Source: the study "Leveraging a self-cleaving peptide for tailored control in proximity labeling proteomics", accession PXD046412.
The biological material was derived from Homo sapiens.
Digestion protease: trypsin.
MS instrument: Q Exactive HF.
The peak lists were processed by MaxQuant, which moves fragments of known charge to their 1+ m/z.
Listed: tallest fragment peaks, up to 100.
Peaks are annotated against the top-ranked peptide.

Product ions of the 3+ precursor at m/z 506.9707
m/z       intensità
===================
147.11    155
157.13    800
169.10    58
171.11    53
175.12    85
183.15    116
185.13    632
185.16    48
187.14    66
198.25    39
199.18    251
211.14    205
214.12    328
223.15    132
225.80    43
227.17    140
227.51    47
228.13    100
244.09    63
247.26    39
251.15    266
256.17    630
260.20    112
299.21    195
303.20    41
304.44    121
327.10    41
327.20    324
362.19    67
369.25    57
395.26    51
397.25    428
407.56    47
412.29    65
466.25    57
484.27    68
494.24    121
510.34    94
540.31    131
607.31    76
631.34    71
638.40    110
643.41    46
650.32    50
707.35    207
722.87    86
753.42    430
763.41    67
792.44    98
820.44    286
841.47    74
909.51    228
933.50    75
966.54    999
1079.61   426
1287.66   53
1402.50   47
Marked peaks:
* 147.11 = y1
* 157.13 = a2
* 171.11 = int(LG)
* 185.13 = b2
* 199.18 = int(IL-28)
* 214.12 = int(AAA)
* 223.15 = int(IH-28)
* 227.17 = int(IL)
* 228.13 = int(LGG)
* 244.09 = int(DQ)
* 251.15 = int(IH)
* 256.17 = b3
* 260.20 = y2
* 299.21 = a4
* 327.20 = b4
* 369.25 = int(AAIL)
* 397.25 = y3
* 494.24 = int(DQIH)
* 510.34 = y4
* 540.31 = y10^2
* 638.40 = y5
* 753.42 = y6
* 909.51 = y8
* 966.54 = y9
* 1079.61 = y10
Top candidate: LAAAILGGVDQIHIK
Est. probability: 99%
PTMs: none; Elemental formula: C69H119N19O19; Precursor mass error: -1.8 ppm; Intensity explained: 74%; Cleavages seen: 12 of 14; Neutral mass: 1517.890 Da; Order not shown by the fragments: L1-A2, G8-V9